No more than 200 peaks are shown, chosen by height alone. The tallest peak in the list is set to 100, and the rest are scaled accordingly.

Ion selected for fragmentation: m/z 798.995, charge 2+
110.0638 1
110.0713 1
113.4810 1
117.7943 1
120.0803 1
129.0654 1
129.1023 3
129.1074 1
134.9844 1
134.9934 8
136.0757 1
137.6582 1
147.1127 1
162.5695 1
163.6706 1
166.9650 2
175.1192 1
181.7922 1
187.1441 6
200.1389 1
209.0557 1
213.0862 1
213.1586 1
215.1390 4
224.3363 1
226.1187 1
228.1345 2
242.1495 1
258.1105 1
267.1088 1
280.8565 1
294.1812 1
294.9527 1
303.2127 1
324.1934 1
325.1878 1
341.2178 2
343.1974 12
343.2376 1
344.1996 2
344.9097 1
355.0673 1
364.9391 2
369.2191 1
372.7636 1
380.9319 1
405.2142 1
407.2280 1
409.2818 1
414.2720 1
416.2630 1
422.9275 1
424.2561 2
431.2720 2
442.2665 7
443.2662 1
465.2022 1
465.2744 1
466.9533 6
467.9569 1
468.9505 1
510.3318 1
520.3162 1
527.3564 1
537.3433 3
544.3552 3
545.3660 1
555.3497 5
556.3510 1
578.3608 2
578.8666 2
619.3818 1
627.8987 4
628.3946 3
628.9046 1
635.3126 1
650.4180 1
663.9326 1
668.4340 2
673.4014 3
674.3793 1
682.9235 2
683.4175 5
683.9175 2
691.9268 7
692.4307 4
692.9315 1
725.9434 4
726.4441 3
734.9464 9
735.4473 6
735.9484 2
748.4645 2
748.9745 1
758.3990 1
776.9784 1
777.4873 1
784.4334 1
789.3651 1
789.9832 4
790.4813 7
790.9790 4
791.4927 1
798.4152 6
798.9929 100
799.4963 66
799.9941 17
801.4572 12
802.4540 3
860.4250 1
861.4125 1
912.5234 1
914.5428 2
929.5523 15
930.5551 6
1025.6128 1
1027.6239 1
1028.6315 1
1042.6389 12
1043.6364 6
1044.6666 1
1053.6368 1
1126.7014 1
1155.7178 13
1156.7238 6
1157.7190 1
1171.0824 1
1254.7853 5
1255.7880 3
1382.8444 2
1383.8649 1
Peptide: TLQVLIKQEIQRK
Chance of being right: 0.99
Chemical formula: C71H129N21O20; Cleavages seen: 12 of 12; Protein match: Nucleoporin p54 (NUP54, Q7Z3B4); Precursor neutral mass: 1595.975 Da; Order not fixed by the main ion series: none
Peak assignments: y1 147.1127 | y2 303.2127 | y3 431.2720 | y4 544.3552 | y5 673.4014 | y6 801.4572 | y7 929.5523 | y7++ 465.2744 | y8 1042.6389 | y9 1155.7178 | y9++ 578.3608 | y10 1254.7853 | y10++ 627.8987 | y11 1382.8444 | y11++ 691.9268 | y12++ 748.4645 | b2 215.1390 | b3 343.1974 | b4 442.2665 | b5 555.3497 | b6 668.4340 | b9 1053.6368 | b12++ 725.9434 | y1-H2O 129.1023 | y6-NH3 784.4334 | y7-NH3 912.5234 | y8-NH3 1025.6128 | y10-NH3++ 619.3818 | y11-H2O++ 682.9235 | y11-NH3++ 683.4175 | b3-H2O 325.1878 | b4-H2O 424.2561 | b5-H2O 537.3433 | b6-H2O 650.4180 | a2 187.1441 | a4 414.2720 | a5 527.3564 | precursor-H2O++ 789.9832 | precursor-NH3++ 790.4813 | precursor++ 798.9929 | internal QV-CO 200.1389 | internal VL 213.1586 | internal QV 228.1345 | internal LQ 242.1495 | internal QE 258.1105 | internal LQV 341.2178 | b3 13C 344.1996 | b4 13C 443.2662 | b5 13C 556.3510 | y9++ 13C 578.8666 | y10++ 13C 628.3946 | y11-NH3++ 13C 683.9175 | y11++ 13C 692.4307 | y11++ 13C2 692.9315 | b12++ 13C 726.4441 | precursor-NH3++ 13C 790.9790 | precursor++ 13C 799.4963 | precursor++ 13C2 799.9941 | y6 13C 802.4540 | y7 13C 930.5551 | y8 13C 1043.6364 | y9 13C 1156.7238 | y9 13C2 1157.7190 | y10 13C 1255.7880

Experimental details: Sampled organism(s): Homo sapiens. The protease used was trypsin. Fragmentation by HCD.